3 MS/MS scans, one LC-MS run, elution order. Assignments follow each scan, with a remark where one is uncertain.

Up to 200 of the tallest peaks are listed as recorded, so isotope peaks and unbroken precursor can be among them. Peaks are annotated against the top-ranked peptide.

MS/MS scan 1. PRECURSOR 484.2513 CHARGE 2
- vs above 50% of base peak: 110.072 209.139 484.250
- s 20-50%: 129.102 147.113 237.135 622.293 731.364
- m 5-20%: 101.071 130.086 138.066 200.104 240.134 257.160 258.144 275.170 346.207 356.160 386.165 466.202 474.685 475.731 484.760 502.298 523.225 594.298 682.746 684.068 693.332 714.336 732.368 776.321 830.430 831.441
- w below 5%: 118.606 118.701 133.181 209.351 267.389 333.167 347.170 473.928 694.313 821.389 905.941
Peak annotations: y1 +K at 147.113 | y2 +Q at 275.170 | y3 +A at 346.207 | y5 +GV at 502.298 | y7 +NN(deam) at 731.364 | y8 +V at 830.430 | b2 +HV at 237.135 | b4 +NN(deam) at 466.202 | b5 +G at 523.225 | b6 +V at 622.293 | b7 +A at 693.332 | b7 2+ at 347.170 | b8 +Q at 821.389 | y1-H2O at 129.102 | y1-NH3 at 130.086 | y2-H2O at 257.160 | y2-NH3 at 258.144 | y7-NH3 at 714.336 | b3-H2O at 333.167 | a2 at 209.139 | a6 at 594.298 | precursor-NH3 2+ at 475.731 | precursor 2+ at 484.250 | int(AQ) at 200.104 | int(VNN(deam)G) at 386.165 | imm(Q) at 101.071 | imm(H) at 110.072 | y7 iso1 at 732.368 | y8 iso1 at 831.441
Match: HVNN(deam)GVAQK
Match confidence: high, 98%
Not ruled out: none
Bond coverage: 7 of 8
Stretches of unproven order: N3-N4

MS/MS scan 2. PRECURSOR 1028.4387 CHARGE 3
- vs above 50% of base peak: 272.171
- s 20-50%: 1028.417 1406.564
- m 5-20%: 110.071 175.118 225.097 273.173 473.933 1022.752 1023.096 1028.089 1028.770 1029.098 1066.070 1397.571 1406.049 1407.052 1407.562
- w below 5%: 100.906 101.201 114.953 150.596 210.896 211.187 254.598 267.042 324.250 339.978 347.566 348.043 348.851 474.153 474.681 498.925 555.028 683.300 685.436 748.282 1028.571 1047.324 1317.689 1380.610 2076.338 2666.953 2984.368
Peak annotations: y1 +R at 175.118 | y2 +P at 272.171 | b2 +HS at 225.097 | b7 at 748.282 | b14 at 1406.564 | b28 2+ at 1406.049 | b28-NH3 2+ at 1397.571 | imm(H) at 110.071 | y2 iso1 at 273.173 | b14 iso1 at 1407.562
Match: HSSYSGEANSQGSNGVETDGMKDVSNGDPR isolated at M+1
Match confidence: low, 40%
Not ruled out: HSSYSGEANSQGSN(deam)GVETDGMKDVSNGDPR - very low, 15%
A deamidated peptide is hard to tell from a heavier isotope of the unmodified one.

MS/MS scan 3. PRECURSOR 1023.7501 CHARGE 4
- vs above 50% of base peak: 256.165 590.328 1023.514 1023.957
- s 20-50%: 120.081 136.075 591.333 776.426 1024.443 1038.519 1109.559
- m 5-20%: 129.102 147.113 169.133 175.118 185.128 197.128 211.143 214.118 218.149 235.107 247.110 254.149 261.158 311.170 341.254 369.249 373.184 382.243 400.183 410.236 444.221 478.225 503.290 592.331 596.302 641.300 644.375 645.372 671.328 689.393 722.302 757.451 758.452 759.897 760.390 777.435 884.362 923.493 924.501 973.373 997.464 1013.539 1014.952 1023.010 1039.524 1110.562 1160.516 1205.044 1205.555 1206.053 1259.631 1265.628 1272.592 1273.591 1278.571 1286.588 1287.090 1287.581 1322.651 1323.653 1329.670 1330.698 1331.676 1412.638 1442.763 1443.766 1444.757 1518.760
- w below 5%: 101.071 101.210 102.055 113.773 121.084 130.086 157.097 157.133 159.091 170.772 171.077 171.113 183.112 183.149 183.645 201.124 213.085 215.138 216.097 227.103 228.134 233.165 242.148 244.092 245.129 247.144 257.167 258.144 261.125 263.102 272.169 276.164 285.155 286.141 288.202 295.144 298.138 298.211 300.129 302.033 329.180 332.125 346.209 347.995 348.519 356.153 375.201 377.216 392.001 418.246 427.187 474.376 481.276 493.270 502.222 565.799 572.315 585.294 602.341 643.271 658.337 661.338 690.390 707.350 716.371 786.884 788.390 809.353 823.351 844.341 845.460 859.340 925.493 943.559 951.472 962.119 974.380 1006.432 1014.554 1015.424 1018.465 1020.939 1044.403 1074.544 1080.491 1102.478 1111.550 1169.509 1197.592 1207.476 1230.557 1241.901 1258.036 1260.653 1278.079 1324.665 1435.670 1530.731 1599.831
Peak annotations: y1 +K at 147.113 | y2 +A at 218.149 | y3 +Q at 346.209 | y4 +F at 493.270 | y4 2+ at 247.144 | y5 +P at 590.328 | y6 +V at 689.393 | y7 +S at 776.426 | y8 +F at 923.493 | y9 +D at 1038.519 | y10 +A at 1109.559 | y12 +GV at 1265.628 | y13 +G at 1322.651 | y15 2+ +PV at 759.897 | b2 +IA at 185.128 | b3 +A at 256.165 | b4 +L at 369.249 | b15 at 1412.638 | b23 2+ at 1205.044 | b24 2+ +Y at 1286.588 | y1-H2O at 129.102 | y1-NH3 at 130.086 | y2-NH3 at 201.124 | y3-NH3 at 329.180 | y11-NH3 2+ at 596.302 | b24-NH3 2+ at 1278.079 | a2 at 157.133 | a4 at 341.254 | int(VG) at 157.097 | int(PV-CO) at 169.133 | int(VA) at 171.113 | int(LP-CO) at 183.149 | int(PV) at 197.128 | int(LP) at 211.143 | int(VGG) at 214.118 | int(NE-CO) at 216.097 | int(GVA) at 228.134 | int(AY) at 235.107 | int(NE) at 244.092 | int(PF) at 245.129 | int(PVG) at 254.149 | int(DF) at 263.102 | int(GGVA) at 285.155 | int(VAD) at 286.141 | int(PVGG) at 311.170 | int(PSGN) at 356.153 | int(PFQ) at 373.184 | int(PVGGV) at 410.236 | int(PFQA) at 444.221 | int(YKDA) at 478.225 | int(PVGGVA) at 481.276 | imm(Q) at 101.071 | imm(E) at 102.055 | imm(F) at 120.081 | imm(Y) at 136.075 | imm(F) iso1 at 121.084 | b3 iso1 at 257.167 | y5 iso1 at 591.333 | y5 iso2 at 592.331 | y7 iso1 at 777.435 | y8 iso1 at 924.501 | y9 iso1 at 1039.524 | y10 iso1 at 1110.562 | b23 2+ iso1 at 1205.555 | b23 2+ iso2 at 1206.053 | b24-NH3 2+ iso1 at 1278.571 | b24 2+ iso1 at 1287.090 | b24 2+ iso2 at 1287.581 | y13 iso1 at 1323.653 | y13 iso2 at 1324.665
Match: IAALPSGNATDSNEAYLDQYKDAYPVGGVADFSVPFQAK isolated at M+2
Match confidence: fairly high, 90%
Not ruled out: none
Bond coverage: 18 of 38
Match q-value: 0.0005
Stretches of unproven order: I1-A2, P5-A15, Y16-A23, P25-V26, G28-V29

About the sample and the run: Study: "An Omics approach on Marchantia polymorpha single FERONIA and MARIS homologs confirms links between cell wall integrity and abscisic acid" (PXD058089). The biological material was derived from Marchantia polymorpha. The study compares Marchantia polymorpha knock-down mutants of the FERONIA homolog (Mpfer-1) and the MARIS homolog (Mpmri-1) with wild-type Tak-1 and Tak-2 by transcriptomics and proteomics. It asks how these cell wall integrity components regulate defense and abscisic acid responses. Recorded for this sample: run type: fraction series; material: thallus with rhizoids; pooled conditions: Tak-1, Tak-2, Mpfer-1, Mpmri-1; extract: strong cation exchange fractionation; fraction: SCX fraction 7. Peptides were generated by digestion with trypsin. Spectra were recorded on Q Exactive Plus using HCD fragmentation.